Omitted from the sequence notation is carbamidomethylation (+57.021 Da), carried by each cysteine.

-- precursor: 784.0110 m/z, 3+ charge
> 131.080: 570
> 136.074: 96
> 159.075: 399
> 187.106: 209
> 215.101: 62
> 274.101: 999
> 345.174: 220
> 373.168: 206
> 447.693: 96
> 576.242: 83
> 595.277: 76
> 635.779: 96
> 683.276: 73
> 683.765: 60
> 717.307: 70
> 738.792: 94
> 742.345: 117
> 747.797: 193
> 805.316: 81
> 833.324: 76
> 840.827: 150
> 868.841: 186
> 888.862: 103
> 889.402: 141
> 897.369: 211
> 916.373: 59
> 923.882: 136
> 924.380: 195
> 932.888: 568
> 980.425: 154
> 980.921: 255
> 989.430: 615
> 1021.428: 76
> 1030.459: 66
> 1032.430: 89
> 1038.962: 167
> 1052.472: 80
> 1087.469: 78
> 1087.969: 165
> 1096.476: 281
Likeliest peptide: no confident match
Measured neutral mass: 2349.011 Da

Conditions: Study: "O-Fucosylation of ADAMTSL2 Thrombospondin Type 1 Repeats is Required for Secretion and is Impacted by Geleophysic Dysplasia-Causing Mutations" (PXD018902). The biological source of the sample is Mus musculus. Recorded for this sample: strain: HEK293T (expression host); material: purified recombinant ADAMTSL2-Myc-6xHis protein. Digestion of the proteins employed trypsin. The spectra come from Q Exactive, and fragmentation was by HCD.